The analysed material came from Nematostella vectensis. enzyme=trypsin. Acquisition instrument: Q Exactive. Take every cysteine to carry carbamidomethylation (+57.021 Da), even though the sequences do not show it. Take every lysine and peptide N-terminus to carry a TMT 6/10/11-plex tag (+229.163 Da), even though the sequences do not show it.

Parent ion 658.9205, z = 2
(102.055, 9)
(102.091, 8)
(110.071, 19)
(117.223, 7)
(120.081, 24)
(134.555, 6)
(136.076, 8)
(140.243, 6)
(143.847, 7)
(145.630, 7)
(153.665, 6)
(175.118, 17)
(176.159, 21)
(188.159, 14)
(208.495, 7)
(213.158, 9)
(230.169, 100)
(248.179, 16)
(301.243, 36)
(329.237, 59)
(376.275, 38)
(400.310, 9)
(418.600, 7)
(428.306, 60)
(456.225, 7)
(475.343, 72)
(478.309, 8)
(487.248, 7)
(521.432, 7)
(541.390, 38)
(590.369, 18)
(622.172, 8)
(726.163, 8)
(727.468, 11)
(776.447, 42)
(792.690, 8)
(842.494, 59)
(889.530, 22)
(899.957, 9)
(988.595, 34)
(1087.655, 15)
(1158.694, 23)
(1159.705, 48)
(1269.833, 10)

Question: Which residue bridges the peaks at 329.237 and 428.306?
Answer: The gap comes to 99.069. The residue that fits is valine (V), residue mass 99.068.

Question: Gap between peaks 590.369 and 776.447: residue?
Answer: The residue matching the gap of 186.078 is tryptophan (W), residue mass 186.079.

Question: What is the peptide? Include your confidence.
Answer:
1. VVIWDVK, secure

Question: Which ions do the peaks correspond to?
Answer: internal-VI at 213.158, tag ion at 230.169, a1 at 301.243, b1 at 329.237, y1 at 376.275, a2 at 400.310, b2 at 428.306, y2 at 475.343, b3 at 541.390, y3 at 590.369, b4 at 727.468, y4 at 776.447, b5 at 842.494, y5 at 889.530, y6 at 988.595

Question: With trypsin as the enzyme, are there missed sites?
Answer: None were missed.

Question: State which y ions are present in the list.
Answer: y1, y2, y3, y4, y5 and y6.

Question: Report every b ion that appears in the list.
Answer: b1, b2, b3, b4 and b5.

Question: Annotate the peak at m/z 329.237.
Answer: m/z 329.237 = b1; the first residue (V), charge 1+.